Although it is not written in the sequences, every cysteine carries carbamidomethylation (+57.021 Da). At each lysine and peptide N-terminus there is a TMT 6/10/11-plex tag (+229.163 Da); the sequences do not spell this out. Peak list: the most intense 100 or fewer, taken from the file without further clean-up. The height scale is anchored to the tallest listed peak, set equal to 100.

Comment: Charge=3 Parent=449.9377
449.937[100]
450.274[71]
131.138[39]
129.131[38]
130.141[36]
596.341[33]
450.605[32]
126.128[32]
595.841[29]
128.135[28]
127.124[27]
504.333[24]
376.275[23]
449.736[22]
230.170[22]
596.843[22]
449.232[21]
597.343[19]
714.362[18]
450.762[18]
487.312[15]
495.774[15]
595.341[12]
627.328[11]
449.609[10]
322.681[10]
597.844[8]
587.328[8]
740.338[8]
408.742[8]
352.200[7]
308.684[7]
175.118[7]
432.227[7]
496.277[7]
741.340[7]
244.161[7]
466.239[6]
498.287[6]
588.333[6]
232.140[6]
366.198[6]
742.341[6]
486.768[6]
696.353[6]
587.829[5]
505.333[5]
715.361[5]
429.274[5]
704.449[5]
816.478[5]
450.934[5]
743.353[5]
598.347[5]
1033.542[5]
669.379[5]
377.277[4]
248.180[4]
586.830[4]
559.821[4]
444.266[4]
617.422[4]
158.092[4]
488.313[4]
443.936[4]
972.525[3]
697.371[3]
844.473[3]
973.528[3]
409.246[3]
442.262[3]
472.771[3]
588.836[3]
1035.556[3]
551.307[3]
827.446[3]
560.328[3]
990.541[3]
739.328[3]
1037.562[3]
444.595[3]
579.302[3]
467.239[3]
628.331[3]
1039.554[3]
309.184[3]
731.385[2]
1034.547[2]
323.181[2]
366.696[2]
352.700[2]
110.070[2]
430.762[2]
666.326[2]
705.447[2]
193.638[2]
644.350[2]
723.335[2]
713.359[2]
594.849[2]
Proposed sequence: REESLQK (near certain, 99%)
Mods: only the fixed ones; Chemical formula: C52[13C]8H104N14[15N]2O18; Calculated monoisotopic mass: 1346.7924 Da; Intensity explained: 61%; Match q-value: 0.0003; Observed mass: 1346.791 Da; Order not shown by the fragments: none
Identified fragments:
126.128  reporter
127.124  reporter
128.135  reporter
129.131  reporter
130.141  reporter
131.138  reporter
193.638  b1++
230.170  cleaved tag
244.161  y2-NH3++
322.681  b3++
323.181  b3++ 13C
366.198  b4++
366.696  b4++ 13C
376.275  y1+
377.277  y1+ 13C
408.742  y5-NH3++
409.246  y5-NH3++ 13C
443.936  p-H2O+++
444.266  p-NH3+++
449.937  p+++
450.274  p+++ 13C
450.605  p+++ 13C2
472.771  y6-H2O++
486.768  b6++
487.312  a2+
488.313  a2+ 13C
498.287  b2-NH3+
504.333  y2+
505.333  y2+ 13C
617.422  y3+
627.328  b3-NH3+
628.331  b3-NH3+ 13C
644.350  b3+
704.449  y4+
705.447  y4+ 13C
714.362  b4-NH3+
715.361  b4-NH3+ 13C
731.385  b4+
816.478  y5-NH3+
827.446  b5-NH3+
844.473  b5+
972.525  b6+
973.528  b6+ 13C

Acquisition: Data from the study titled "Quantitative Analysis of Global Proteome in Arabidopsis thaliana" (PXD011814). Sample from Arabidopsis thaliana. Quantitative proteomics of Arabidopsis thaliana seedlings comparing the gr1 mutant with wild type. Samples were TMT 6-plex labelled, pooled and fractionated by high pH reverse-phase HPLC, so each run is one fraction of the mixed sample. The sample: material: seedling. The proteins were cleaved with trypsin. Instrument used: Q Exactive. Fragmentation used: HCD.